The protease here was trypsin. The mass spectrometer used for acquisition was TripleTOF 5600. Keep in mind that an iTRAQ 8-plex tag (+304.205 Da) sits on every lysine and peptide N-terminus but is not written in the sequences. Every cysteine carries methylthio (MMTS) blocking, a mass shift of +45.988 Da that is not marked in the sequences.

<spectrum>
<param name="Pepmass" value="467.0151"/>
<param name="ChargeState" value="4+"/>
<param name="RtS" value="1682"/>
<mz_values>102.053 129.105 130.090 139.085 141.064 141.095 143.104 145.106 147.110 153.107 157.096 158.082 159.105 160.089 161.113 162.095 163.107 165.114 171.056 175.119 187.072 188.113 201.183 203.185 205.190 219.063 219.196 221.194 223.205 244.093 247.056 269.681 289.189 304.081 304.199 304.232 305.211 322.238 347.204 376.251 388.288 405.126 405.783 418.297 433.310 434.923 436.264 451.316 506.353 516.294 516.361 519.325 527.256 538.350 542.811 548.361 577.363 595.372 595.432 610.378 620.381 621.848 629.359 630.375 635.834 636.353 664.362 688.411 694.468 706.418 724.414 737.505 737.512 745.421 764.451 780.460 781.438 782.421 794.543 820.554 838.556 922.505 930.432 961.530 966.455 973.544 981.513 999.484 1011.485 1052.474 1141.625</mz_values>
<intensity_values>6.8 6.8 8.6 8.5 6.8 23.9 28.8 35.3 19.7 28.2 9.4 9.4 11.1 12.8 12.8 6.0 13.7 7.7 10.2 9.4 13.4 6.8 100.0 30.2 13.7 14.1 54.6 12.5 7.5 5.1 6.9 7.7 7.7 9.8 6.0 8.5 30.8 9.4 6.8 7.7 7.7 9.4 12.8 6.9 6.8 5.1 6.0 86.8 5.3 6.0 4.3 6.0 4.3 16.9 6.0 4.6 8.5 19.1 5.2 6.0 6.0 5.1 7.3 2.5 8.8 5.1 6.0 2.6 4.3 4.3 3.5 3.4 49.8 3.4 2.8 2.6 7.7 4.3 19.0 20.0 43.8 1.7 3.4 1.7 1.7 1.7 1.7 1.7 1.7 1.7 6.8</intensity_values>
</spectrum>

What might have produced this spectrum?
KTPCGEGSK
Certainty: very high
Runners-up: none found

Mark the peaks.
451.316 -> y1 | 538.350 -> y2 | 269.681 -> y2^2 | 595.372 -> y3 | 724.414 -> y4 | 781.438 -> y5 | 930.432 -> y6 | 737.512 -> b1 | 838.556 -> b2 | 542.811 -> b4^2 | 1141.625 -> b5 | 635.834 -> b6^2 | 664.362 -> b7^2 | 433.310 -> y1-H2O | 577.363 -> y3-H2O | 289.189 -> y3-H2O^2 | 706.418 -> y4-H2O | 820.554 -> b2-H2O | 244.093 -> int(GEG) | 304.081 -> int(PCG) | 405.126 -> int(TPCG) | 102.053 -> imm(E) | 305.211 -> cleaved tag

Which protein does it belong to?
Small ribosomal subunit protein uS10 (RPS20, P60866), residues 67 to 75.